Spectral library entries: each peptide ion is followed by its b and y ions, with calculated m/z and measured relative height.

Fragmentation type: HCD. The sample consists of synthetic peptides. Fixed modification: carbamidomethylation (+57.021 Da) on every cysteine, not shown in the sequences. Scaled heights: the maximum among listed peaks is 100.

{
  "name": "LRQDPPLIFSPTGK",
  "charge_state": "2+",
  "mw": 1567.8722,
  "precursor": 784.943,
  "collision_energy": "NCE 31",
  "mz": [147.113,204.134,270.192,305.182,402.235,410.737,467.279,489.267,513.278,540.814,610.331,636.335,749.419,820.468,933.552,959.556,1056.609,1080.620,1167.652,1365.753],
  "ab": [3,12,3,4,33,1,4,17,100,1,1,13,4,9,13,3,45,12,16,3],
  "ann": ["y1","y2","b2","y3","y4","b7²⁺","b8²⁺","y5","b4","b9²⁺","b5","y6","y7","b7","b8","y9","y10","b9","b10","b12"]
}

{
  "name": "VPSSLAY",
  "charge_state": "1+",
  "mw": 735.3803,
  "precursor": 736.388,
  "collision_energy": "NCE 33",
  "mz": [182.081,197.128,253.118,284.160,371.193,453.234,484.277,555.314,637.319],
  "ab": [18,84,42,53,100,5,71,65,81],
  "ann": ["y1","b2","y2","b3","b4","y4","b5","b6","y6"]
}

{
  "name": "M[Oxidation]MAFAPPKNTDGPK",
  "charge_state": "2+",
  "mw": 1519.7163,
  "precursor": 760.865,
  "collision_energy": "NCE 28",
  "mz": [244.166,279.083,301.187,350.120,477.256,497.189,568.226,586.309,621.828,631.305,856.452,953.505,1024.542,1171.611,1220.544,1242.648],
  "ab": [3,18,20,21,8,12,11,4,8,4,6,100,21,6,6,13],
  "ann": ["y2","b2","y3","b3","y9²⁺","b4","b5","y11²⁺","y12²⁺","y6","y8","y9","y10","y11","b11","y12"]
}

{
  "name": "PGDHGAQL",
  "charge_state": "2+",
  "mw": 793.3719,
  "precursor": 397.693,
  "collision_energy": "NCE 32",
  "mz": [132.102,155.081,204.087,232.598,260.160,268.117,270.108,332.146,407.167,464.189,525.278,535.226,663.284,697.326],
  "ab": [32,9,51,100,8,45,15,26,40,34,8,50,12,16],
  "ann": ["y1","b2","b4²⁺","b5²⁺","y2","b6²⁺","b3","b7²⁺","b4","b5","y5","b6","b7","y7"]
}

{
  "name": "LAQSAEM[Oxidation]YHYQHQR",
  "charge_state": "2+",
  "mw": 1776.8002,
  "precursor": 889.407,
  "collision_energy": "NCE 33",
  "mz": [175.119,185.128,303.178,313.187,400.219,440.236,568.295,731.358,733.318,797.347,832.865,868.417,1031.481,1178.516,1210.520,1378.596,1465.628],
  "ab": [50,30,40,35,15,65,65,100,35,30,15,85,55,25,15,25,25],
  "ann": ["y1","b2","y2","b3","b4","y3","y4","y5","y11²⁺","y12²⁺","y13²⁺","y6","y7","y8","b10","y10","y11"]
}

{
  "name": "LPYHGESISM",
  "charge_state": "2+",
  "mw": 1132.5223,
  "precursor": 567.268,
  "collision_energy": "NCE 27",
  "mz": [150.058,211.144,237.090,350.174,392.685,449.227,492.743,510.726,511.266,568.288,697.330,784.362,897.446,923.393,984.479,1020.445],
  "ab": [45,3,100,2,4,6,15,6,4,2,9,32,55,3,22,7],
  "ann": ["y1","b2","y2","y3","b7²⁺","b8²⁺","b9²⁺","y9²⁺","b4","b5","b6","b7","b8","y8","b9","y9"]
}

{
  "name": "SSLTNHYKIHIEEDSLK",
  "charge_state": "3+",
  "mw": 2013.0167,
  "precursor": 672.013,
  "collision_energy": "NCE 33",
  "mz": [147.113,175.071,260.197,288.155,347.229,389.203,462.256,485.746,591.298,640.305,647.849,687.867,720.341,756.396,813.418,833.425,834.405,863.942,877.921,920.484,931.463,970.484,1083.568,1211.663,1374.726],
  "ab": [100,37,11,9,44,15,20,51,43,24,13,20,52,22,16,62,38,26,16,15,14,42,15,16,9],
  "ann": ["y1","b2","y2","b3","y3","b4","y4","y8²⁺","y5","b6","b11²⁺","y11²⁺","y6","y12²⁺","y13²⁺","y7","b14²⁺","y14²⁺","b15²⁺","y15²⁺","b8","y8","y9","y10","y11"]
}